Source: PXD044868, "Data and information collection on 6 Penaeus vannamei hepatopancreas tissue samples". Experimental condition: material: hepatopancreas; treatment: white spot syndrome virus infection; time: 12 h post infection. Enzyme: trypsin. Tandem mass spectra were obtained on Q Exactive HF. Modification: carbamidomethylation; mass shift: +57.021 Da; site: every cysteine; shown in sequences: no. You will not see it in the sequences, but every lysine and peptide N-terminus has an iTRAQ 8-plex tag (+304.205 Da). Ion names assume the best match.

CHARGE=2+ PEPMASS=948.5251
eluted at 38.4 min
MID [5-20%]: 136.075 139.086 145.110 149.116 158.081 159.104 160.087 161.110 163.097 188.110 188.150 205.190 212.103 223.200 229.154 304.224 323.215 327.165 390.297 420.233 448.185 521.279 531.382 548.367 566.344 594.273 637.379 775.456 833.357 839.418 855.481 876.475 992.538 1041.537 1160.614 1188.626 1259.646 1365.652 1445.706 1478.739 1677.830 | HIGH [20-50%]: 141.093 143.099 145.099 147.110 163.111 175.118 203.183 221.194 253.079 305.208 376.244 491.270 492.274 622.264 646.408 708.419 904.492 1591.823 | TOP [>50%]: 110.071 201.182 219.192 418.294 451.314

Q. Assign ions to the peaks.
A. y1 +K (451.31) | y2 +D (566.34) | y3 +A (637.38) | y4 +A (708.42) | y5 +F (855.48) | y6 +H (992.54) | y9 +DEE (1365.65) | y10 +L (1478.74) | b1 +L (418.29) | b2 +L (531.38) | b3 +D (646.41) | b4 +E (775.46) | b5 +E (904.49) | b6 +H (1041.54) | b6(2+) (521.28) | b7 +F (1188.63) | b8 +A (1259.65) | b10 +AD (1445.71) | a1 (390.30) | a7 (1160.61) | imm. H (110.07)

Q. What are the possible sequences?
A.
* LLDEEHFAADK, probability 99%

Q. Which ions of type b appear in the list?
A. b1, b2, b3, b4, b5, b6, b7, b8 and b10.

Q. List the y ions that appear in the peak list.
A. y1, y2, y3, y4, y5, y6, y9 and y10.

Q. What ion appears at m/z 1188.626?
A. m/z 1188.626: b7, the first 7 residues (LLDEEHF), charge 1+.